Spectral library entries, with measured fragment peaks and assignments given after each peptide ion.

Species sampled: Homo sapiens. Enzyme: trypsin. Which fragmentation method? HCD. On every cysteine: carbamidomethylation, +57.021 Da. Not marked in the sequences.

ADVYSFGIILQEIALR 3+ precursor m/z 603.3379
102.055 <6> [Imm-E];
109.065 <5>;
110.071 <18>;
119.049 <5>;
120.081 <86> [Imm-F];
129.102 <55>;
130.065 <23>;
130.086 <5>;
133.086 <6>;
136.076 <100> [Imm-Y];
141.066 <18>;
143.118 <24> [GI-CO internal];
147.113 <9>;
155.081 <6>;
157.134 <11> [IA-CO internal];
159.077 <6> [a2];
159.091 <25>;
170.117 <5>;
171.113 <5> [GI internal];
175.088 <6>;
175.119 <49> [y1];
185.129 <8> [IA internal];
187.071 <10> [b2];
189.087 <6>;
197.129 <6>;
199.181 <9>;
201.123 <6>;
207.113 <46> [SF-CO internal];
211.144 <7>;
213.088 <6>;
215.138 <10> [EI-CO internal];
217.081 <10>;
223.108 <6>;
228.133 <6>;
230.150 <5>;
233.164 <8>;
235.107 <27> [SF internal];
240.134 <15>;
242.150 <8> [LQ internal];
243.134 <11> [EI internal];
247.105 <6>;
255.145 <6>;
257.157 <5>;
258.144 <21> [a3];
272.169 <10>;
275.171 <8>;
284.198 <5> [GII internal];
286.140 <23> [b3];
288.202 <7> [y2];
292.128 <21> [SFG internal];
318.181 <6> [FGI internal];
332.161 <5>;
346.123 <7>;
356.211 <7> [y6-H2O(2+)];
359.240 <25> [y3];
371.190 <19> [LQE internal];
374.240 <6>;
377.217 <10>;
387.200 <7>;
400.215 <5>;
405.211 <6> [SFGI internal];
459.210 <10>;
472.331 <37>;
487.320 <6>;
543.326 <22>;
546.262 <5>;
601.365 <55> [y5];
658.349 <8>;
676.340 <18>;
688.362 <20>;
711.407 <6> [y6-H2O];
712.402 <17> [y6-NH3];
729.425 <74> [y6];
745.401 <6>;
787.423 <7>;
832.437 <21>;
842.508 <66> [y7];
844.431 <7>;
955.584 <31> [y8];
1060.479 <5>;
1125.700 <5> [y10];
1318.696 <5>;
1734.120 <5>
Estimated confidence: 0.99

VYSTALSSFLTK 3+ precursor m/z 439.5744
91.054 <2>;
102.055 <2>;
110.071 <8>;
116.071 <5> [y2-NH3(2+)];
120.081 <31> [Imm-F];
123.011 <23>;
129.066 <2>;
129.102 <17> [y1-H2O];
130.086 <10> [y1-NH3];
133.064 <8>;
136.075 <59> [Imm-Y];
141.021 <7>;
143.081 <4>;
143.117 <2>;
145.097 <2>;
147.076 <6>;
147.113 <15> [y1];
151.075 <6>;
157.133 <2>;
161.092 <6>;
167.037 <5>;
169.086 <10>;
171.076 <12>;
171.113 <2>;
173.092 <5>;
173.128 <2>;
175.071 <6>;
175.118 <3>;
179.037 <2>;
189.087 <6>;
196.144 <2>;
197.048 <10>;
201.123 <2>;
207.099 <28>;
215.139 <5>;
223.108 <4>;
223.155 <2>;
225.042 <2>;
225.111 <7>;
230.149 <7> [y2-H2O];
232.130 <2>;
233.092 <2>;
233.164 <2>;
235.107 <6>;
235.144 <26> [a2];
242.113 <17> [STA-H2O internal];
248.160 <33> [y2];
251.058 <4>;
251.102 <5>;
251.149 <3>;
253.074 <18>;
254.150 <2>;
260.123 <6> [STA internal];
261.159 <7>;
263.138 <16> [b2];
304.129 <17> [SSF-H2O internal];
316.128 <7>;
322.139 <9> [SSF internal];
331.197 <2>;
332.159 <4> [b3-H2O];
334.138 <12>;
334.175 <4>;
339.203 <5>;
341.182 <5>;
343.232 <2> [y3-H2O];
348.190 <2> [SFL internal];
350.169 <2> [b3];
355.195 <2>;
359.192 <6> [ALSS internal];
361.244 <23> [y3];
365.128 <2>;
376.183 <2>;
387.165 <2>;
405.176 <12>;
408.225 <2>;
415.197 <6>;
417.211 <5>;
421.151 <100>;
423.144 <12>;
433.209 <2> [b4-H2O];
435.224 <4> [LSSF internal];
476.251 <2>;
477.236 <2>;
486.233 <4>;
494.255 <2>;
500.248 <2>;
504.244 <7> [b5-H2O];
508.314 <17> [y4];
518.256 <4>;
522.254 <6> [b5];
536.277 <2>;
595.343 <24> [y5];
637.771 <2>;
646.351 <5>;
652.383 <2>;
664.361 <4> [y6-H2O];
682.376 <50> [y6];
795.455 <5> [y7];
848.483 <2> [y8-H2O];
866.493 <2> [y8]
Estimated confidence: 0.99

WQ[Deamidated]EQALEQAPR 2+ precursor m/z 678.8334
119.808 <3>;
120.081 <4>;
121.268 <3>;
124.001 <2>;
124.273 <3>;
129.102 <17>;
130.065 <23>;
132.081 <7>;
136.763 <3>;
138.906 <3>;
159.092 <96> [Imm-W];
170.060 <50>;
171.174 <5>;
175.119 <8> [y1];
187.086 <4>;
198.012 <4>;
204.112 <6>;
216.102 <44>;
225.101 <17>;
240.098 <8>;
253.097 <20>;
255.145 <8> [y2-NH3];
258.106 <5>;
270.125 <5>;
271.107 <10>;
272.172 <38> [y2];
272.640 <4>;
284.011 <7>;
288.134 <31> [a2];
298.118 <9> [b2-H2O];
299.103 <35> [b2-NH3];
311.136 <8>;
313.024 <22>;
315.142 <7>;
316.130 <40> [b2];
343.208 <31> [y3];
351.841 <4>;
369.144 <6>;
400.151 <5>;
410.135 <6>;
410.602 <5>;
428.147 <10> [b3-NH3];
445.170 <17> [b3];
471.267 <38> [y4];
556.204 <17> [b4-NH3];
573.237 <9> [b4];
575.023 <5>;
600.311 <70> [y5];
627.238 <9> [b5-NH3];
661.809 <8>;
670.318 <7> [precursor-NH3(2+)];
713.394 <79> [y6];
784.434 <87> [y7];
895.466 <17> [y8-NH3];
912.496 <55> [y8];
1024.515 <16> [y9-NH3];
1041.534 <95> [y9];
1042.525 <100>;
1152.559 <6> [y10-H2O];
1153.557 <8> [y10-NH3];
1170.587 <42> [y10]
Estimated confidence: 0.99

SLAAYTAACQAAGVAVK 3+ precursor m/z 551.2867
101.071 <7> [Imm-Q];
102.055 <4>;
103.076 <11>;
110.071 <4>;
115.087 <5> [AA-CO internal];
116.017 <4>;
120.081 <6>;
129.066 <5> [AG internal];
129.102 <12> [y1-H2O];
130.086 <10> [y1-NH3];
133.043 <22> [Imm-C(cam)];
133.086 <4>;
136.075 <81> [Imm-Y];
141.066 <5>;
143.081 <6> [AA internal];
143.118 <31> [VA-CO internal];
147.076 <8>;
147.101 <11>;
147.113 <23> [y1];
155.081 <4> [TA-H2O internal];
159.076 <13>;
170.091 <4>;
171.113 <12> [VA internal];
173.093 <6> [TA internal];
173.128 <100> [a2];
175.072 <7>;
175.118 <7>;
178.064 <6>;
185.165 <4>;
187.071 <5>;
198.088 <4>;
199.107 <6>;
200.102 <4> [QA internal];
201.123 <54> [b2];
207.111 <4>;
226.118 <4> [TAA-H2O internal];
228.097 <4>;
228.134 <8> [AGV internal];
232.074 <5> [AC internal];
237.123 <5> [YT-CO internal];
244.129 <4> [TAA internal];
246.180 <9> [y2];
247.107 <5> [YT-H2O internal];
248.160 <5>;
254.149 <9> [b3-H2O];
265.118 <5> [YT internal];
268.129 <4>;
272.160 <25> [b3];
288.202 <17>;
289.096 <9> [CQ internal];
297.156 <4>;
299.171 <11> [AAGV internal];
315.204 <4> [a4];
317.218 <16> [y3];
318.144 <8> [AYT-H2O internal];
323.691 <12>;
325.186 <7> [b4-H2O];
336.153 <4> [AYT internal];
343.196 <8> [b4];
360.134 <5> [ACQ internal];
363.219 <5>;
370.208 <6>;
375.199 <4>;
389.181 <6>;
407.190 <6> [AAYT internal];
443.727 <6> [y9-NH3(2+)];
448.275 <4>;
452.239 <8> [y9(2+)];
460.214 <4>;
473.308 <22> [y5];
474.868 <4>;
492.881 <14>;
497.273 <5>;
500.259 <4>;
516.312 <7>;
533.883 <11>;
544.345 <31> [y6];
549.336 <4>;
589.297 <5> [b6-H2O];
611.797 <10>;
614.394 <4>;
615.382 <45> [y7];
642.324 <5>;
646.377 <33>;
660.333 <8> [b7-H2O];
678.344 <5> [b7];
686.424 <7>;
725.434 <4>;
726.415 <14> [y8-NH3];
729.415 <4>;
731.377 <4> [b8-H2O];
738.936 <10>;
743.435 <35> [y8];
809.438 <4>;
842.495 <20>;
903.471 <16> [y9];
931.521 <10>;
974.508 <14> [y10];
1045.549 <8> [y11];
1064.537 <5>
Estimated confidence: 0.99